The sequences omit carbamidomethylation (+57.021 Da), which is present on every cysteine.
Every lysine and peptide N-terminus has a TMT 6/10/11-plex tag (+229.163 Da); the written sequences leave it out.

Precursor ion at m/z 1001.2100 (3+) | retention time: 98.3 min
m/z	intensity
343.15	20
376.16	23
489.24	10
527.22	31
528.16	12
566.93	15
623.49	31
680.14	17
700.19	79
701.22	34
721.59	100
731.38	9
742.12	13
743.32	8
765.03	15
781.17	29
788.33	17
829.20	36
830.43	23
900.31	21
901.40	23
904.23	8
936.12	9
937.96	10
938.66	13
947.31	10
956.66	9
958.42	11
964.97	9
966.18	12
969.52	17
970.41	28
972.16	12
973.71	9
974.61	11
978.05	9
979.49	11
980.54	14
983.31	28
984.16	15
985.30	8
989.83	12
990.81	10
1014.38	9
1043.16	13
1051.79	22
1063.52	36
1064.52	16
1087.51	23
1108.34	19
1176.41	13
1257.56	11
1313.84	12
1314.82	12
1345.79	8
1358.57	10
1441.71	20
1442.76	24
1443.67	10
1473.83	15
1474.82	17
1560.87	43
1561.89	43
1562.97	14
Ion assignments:
mz,ion
700.19,y6
900.31,y8
1063.52,y9
1176.41,y10
1441.71,y13
721.59,y13^2+
765.03,y14^2+
343.15,b1
527.22,b3
623.49,b10^2+
1358.57,b11
1473.83,b12
1560.87,b13
781.17,b13^2+
970.41,b17^2+
1051.79,b18^2+
1087.51,b19^2+
829.20,y7 or b14^2+
528.16,b3 isotope
701.22,y6 isotope
1064.52,y9 isotope
1474.82,b12 isotope
1561.89,b13 isotope
Possible sequences: {"LPSPPGPQELLDSPPALYAEPLDSLR": "highly likely, 90%"}
Precursor mass error: +2.4 ppm; Explained intensity: 56%; Species: Homo sapiens; Observed mass: 3000.608 Da; Residues the ladder does not order: P2-S3, P4-L10, P14-A16, P21-R26

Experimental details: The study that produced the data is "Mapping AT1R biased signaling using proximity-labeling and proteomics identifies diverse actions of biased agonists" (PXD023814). Taxonomy: Homo sapiens. Doxycycline-induced AT1R-APEX cells, biotin-phenol/H2O2 labeling, TCA precipitation, streptavidin enrichment, LysC/trypsin on-bead digestion, SL-TMT labeling and pooling, Sep-Pak C18; Orbitrap Fusion / Fusion Lumos LC-MS/MS. Sample details: material: cells (streptavidin-enriched proximity-labeled proteins); genotype: doxycycline-inducible AT1R-APEX overexpression; extract: biotin-streptavidin enrichment; method: TMT multiplexed labeling, Orbitrap. Digestion was done with trypsin. The spectra were recorded with CID fragmentation. Fragment masses are of low resolution, good to about 0.5 m/z.